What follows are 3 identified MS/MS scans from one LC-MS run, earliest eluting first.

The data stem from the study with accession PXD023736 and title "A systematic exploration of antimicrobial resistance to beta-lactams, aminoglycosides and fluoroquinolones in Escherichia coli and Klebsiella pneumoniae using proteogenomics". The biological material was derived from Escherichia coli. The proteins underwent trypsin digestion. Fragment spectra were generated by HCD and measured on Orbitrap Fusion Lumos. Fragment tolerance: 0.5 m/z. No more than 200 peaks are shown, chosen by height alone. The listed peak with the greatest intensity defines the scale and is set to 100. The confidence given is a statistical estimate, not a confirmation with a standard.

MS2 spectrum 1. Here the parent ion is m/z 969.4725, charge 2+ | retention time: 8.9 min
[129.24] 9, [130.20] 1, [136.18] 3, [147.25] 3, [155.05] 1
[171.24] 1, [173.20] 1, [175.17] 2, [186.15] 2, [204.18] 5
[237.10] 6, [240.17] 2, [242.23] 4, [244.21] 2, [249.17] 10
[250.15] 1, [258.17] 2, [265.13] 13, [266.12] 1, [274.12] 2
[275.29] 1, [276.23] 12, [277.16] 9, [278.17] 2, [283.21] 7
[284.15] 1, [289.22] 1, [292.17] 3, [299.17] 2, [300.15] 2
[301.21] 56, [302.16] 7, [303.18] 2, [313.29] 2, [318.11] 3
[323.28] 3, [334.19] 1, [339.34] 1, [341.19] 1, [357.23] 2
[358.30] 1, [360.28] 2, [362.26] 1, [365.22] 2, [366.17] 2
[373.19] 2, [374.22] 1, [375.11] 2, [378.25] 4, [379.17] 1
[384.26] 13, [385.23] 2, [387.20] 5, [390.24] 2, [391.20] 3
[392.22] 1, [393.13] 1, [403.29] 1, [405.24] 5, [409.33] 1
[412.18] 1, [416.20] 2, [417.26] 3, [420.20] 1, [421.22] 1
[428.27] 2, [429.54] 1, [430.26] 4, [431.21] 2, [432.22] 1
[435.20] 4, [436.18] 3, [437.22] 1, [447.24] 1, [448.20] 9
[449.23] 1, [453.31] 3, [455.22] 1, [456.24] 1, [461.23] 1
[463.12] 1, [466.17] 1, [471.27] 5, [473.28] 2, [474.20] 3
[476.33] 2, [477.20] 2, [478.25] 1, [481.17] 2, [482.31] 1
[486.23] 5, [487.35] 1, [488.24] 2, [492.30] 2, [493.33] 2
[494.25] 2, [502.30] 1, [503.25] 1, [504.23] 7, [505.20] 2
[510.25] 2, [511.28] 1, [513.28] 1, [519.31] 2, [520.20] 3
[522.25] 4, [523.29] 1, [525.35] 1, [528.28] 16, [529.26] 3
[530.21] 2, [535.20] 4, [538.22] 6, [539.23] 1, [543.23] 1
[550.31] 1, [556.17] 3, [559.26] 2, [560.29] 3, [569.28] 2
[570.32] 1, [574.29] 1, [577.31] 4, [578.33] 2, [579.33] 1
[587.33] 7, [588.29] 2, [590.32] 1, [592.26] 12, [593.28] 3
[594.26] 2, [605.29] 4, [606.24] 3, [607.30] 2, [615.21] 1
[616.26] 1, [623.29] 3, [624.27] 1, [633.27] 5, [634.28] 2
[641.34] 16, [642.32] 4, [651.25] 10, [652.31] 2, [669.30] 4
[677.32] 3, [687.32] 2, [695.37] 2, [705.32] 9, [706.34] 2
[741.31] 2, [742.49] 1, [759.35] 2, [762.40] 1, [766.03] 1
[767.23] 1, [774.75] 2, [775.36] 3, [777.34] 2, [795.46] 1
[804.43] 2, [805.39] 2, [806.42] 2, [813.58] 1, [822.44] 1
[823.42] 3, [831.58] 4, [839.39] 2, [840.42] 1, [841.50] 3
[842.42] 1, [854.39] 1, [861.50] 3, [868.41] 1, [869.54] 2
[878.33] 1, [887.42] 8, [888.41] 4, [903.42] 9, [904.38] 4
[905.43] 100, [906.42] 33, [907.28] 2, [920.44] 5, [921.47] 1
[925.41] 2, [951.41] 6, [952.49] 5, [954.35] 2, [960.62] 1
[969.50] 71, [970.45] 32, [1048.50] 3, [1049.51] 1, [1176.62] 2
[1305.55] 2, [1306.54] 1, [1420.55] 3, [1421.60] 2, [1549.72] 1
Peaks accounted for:
y1	175.17
a2	249.17
y2	276.23
y3	391.20
a5	605.29
b5	633.27
b5 13C	634.28
y6	677.32
y8-NH3	903.42
y8-NH3 13C	904.38
y8	920.44
y8 13C	921.47
y9	1048.50
y9 13C	1049.51
y10	1176.62
y12	1420.55
y12 13C	1421.60
Putative IDs:
1) YIIKDEQKNESAQDTR: highly likely

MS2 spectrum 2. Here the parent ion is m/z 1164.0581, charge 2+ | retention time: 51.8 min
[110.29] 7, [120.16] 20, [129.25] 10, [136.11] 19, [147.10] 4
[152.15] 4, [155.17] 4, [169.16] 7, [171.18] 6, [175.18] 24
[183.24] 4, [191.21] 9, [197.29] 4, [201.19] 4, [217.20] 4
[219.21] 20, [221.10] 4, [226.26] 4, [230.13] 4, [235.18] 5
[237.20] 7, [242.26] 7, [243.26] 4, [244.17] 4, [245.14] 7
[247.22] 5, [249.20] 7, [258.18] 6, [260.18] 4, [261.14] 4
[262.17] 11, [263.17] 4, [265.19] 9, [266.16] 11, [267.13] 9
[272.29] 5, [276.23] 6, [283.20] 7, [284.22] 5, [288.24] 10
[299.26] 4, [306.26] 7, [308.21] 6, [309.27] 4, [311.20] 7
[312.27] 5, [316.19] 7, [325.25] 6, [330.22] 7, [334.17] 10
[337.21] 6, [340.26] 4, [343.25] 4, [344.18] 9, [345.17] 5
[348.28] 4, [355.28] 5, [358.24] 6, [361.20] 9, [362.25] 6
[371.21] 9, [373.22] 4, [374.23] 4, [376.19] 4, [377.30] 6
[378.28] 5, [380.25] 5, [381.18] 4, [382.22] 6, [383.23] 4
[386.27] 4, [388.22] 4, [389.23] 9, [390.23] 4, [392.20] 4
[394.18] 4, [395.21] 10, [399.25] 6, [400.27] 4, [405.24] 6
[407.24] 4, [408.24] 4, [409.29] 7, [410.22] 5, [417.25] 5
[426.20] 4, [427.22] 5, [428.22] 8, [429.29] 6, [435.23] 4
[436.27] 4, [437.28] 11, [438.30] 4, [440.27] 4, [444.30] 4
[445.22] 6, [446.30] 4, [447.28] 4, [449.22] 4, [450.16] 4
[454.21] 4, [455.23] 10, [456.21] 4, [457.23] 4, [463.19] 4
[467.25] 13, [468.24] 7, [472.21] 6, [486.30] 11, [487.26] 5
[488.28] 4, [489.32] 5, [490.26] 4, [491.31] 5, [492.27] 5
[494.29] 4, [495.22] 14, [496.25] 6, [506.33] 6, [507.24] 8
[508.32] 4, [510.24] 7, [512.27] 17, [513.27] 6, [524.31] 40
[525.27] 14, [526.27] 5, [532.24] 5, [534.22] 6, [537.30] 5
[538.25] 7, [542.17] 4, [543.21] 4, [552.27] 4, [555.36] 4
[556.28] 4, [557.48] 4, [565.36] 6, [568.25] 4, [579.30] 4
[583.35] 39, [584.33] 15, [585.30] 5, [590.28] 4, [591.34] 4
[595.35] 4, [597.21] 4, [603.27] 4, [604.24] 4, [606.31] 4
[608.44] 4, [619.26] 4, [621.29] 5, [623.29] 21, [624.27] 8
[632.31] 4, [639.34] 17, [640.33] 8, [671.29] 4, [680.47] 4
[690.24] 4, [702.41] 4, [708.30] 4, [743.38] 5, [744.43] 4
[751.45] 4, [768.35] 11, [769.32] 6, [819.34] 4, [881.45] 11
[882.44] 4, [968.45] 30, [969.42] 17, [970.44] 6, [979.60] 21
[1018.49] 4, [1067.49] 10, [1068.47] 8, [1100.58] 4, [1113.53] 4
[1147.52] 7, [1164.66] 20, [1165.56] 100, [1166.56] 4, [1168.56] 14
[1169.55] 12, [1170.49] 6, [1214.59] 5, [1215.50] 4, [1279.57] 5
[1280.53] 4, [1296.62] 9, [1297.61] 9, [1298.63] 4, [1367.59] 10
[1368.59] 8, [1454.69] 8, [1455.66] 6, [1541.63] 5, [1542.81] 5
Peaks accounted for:
imm F	120.16
y1	147.10
a2	201.19
y2	276.23
a3	330.22
b3	358.24
y3	389.23
a4	467.25
y4	486.30
b4	495.22
b4 13C	496.25
y5	583.35
y5 13C	584.33
b5-NH3	606.31
b5	623.29
b5 13C	624.27
b6-H2O	702.41
y6	743.38
b7	819.34
y9	1018.49
b9	1113.53
y11	1214.59
y11 13C	1215.50
Putative IDs:
1) LDEHQPVFM[Oxidation]PVGAFC[Carbamidomethyl]PPLEK: highly likely

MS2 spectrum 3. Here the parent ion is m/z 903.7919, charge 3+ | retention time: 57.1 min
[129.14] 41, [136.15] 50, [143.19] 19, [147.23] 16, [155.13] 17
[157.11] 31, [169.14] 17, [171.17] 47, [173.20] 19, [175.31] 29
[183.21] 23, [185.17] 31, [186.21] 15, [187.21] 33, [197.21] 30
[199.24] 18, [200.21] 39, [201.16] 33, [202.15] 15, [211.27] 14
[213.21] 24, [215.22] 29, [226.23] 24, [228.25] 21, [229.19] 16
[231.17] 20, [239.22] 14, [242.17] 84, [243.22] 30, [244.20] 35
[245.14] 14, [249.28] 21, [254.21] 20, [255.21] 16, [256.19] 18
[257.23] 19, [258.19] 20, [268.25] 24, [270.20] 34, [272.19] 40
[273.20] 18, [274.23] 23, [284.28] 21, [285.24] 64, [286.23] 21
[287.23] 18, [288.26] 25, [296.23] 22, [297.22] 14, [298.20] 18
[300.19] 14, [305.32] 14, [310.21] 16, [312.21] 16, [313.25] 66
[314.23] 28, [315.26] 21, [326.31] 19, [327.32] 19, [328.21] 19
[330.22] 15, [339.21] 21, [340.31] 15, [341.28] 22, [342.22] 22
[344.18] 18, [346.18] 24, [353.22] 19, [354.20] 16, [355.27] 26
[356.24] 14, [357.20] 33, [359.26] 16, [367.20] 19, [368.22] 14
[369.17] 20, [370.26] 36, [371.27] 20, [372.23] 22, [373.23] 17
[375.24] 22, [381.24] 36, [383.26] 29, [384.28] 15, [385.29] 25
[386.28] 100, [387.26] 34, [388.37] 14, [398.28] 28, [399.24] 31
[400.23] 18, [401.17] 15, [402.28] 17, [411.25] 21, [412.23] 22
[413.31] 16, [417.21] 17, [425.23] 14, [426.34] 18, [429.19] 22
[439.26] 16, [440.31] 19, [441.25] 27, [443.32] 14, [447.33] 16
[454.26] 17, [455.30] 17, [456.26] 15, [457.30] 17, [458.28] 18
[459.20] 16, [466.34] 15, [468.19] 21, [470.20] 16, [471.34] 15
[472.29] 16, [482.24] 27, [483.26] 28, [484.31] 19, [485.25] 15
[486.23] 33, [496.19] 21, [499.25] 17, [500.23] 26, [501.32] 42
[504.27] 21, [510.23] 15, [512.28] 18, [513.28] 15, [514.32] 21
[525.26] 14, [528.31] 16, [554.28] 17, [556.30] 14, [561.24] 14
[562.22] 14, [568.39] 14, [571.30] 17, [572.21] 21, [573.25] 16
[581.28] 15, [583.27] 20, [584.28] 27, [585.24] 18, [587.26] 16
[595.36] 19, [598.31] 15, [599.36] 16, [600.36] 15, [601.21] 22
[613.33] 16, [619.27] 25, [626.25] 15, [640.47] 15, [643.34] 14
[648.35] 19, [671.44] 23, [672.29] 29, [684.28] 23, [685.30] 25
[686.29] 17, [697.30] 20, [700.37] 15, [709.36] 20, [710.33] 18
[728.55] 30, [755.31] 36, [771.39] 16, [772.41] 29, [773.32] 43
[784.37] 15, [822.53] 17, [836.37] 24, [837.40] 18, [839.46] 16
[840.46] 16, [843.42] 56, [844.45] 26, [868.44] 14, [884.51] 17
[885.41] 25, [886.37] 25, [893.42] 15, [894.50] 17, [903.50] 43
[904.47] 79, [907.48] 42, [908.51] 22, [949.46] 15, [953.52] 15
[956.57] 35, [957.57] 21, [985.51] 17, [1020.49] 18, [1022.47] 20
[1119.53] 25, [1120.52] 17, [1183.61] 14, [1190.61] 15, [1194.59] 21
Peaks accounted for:
imm Y	136.15
y1-H2O	157.11
y2-H2O	270.20
y2	288.26
b3	372.23
b7^2	386.28
y3	402.28
y4	501.32
b5	587.26
y5	648.35
b6	700.37
b14^2	728.55
b7	771.39
y7	836.37
b8	884.51
y8	907.48
y8 13C	908.51
y9	1020.49
y10	1183.61
Putative IDs:
1) KNESQLALDGGDNLAYIATSM[Oxidation]VNLR: almost certain